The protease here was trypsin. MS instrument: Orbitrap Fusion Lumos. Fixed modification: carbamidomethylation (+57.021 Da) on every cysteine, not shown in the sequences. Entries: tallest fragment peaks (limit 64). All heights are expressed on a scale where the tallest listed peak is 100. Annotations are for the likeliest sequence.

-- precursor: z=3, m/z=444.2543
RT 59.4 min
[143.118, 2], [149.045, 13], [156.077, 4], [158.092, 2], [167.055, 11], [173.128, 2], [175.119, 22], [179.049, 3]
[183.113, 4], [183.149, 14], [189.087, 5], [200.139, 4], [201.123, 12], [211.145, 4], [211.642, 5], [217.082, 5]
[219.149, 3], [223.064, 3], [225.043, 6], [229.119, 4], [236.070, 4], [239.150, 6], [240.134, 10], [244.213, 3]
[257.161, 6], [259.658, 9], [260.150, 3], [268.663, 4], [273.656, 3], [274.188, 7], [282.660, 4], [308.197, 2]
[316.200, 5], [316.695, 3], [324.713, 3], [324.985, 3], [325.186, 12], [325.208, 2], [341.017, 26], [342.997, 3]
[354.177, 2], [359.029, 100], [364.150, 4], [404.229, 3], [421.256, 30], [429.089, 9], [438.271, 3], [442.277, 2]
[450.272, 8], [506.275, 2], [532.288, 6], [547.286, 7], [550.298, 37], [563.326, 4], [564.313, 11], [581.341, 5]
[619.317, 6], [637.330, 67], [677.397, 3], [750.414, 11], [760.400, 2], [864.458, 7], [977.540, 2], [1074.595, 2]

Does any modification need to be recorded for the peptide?
Nope.

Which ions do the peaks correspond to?
175.12 [y1]; 274.19 [y2]; 421.26 [y3]; 550.30 [y4]; 637.33 [y5]; 750.41 [y6]; 864.46 [y7]; 977.54 [y8]; 1074.60 [y9]; 257.16 [b2]; 581.34 [b5]; 158.09 [y1-NH3]; 404.23 [y3-NH3]; 532.29 [y4-H2O]; 619.32 [y5-H2O]; 239.15 [b2-H2O]; 240.13 [b2-NH3]; 450.27 [b4-NH3]; 563.33 [b5-H2O]; 564.31 [b5-NH3]; 282.66 [b5-NH3^2+]; 677.40 [b6-NH3]; 173.13 [int(LS-CO)]; 183.11 [int(LS-H2O)]; 183.15 [int(PI-CO)]; 189.09 [int(SE-CO)]; 201.12 [int(LS)]; 211.15 [int(PI)]; 217.08 [int(SE)]; 325.19 [int(PIN)]; 364.15 [int(SEF)]; 438.27 [int(PINL)]

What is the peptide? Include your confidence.
#1 QKPINLSEFVR | 0.99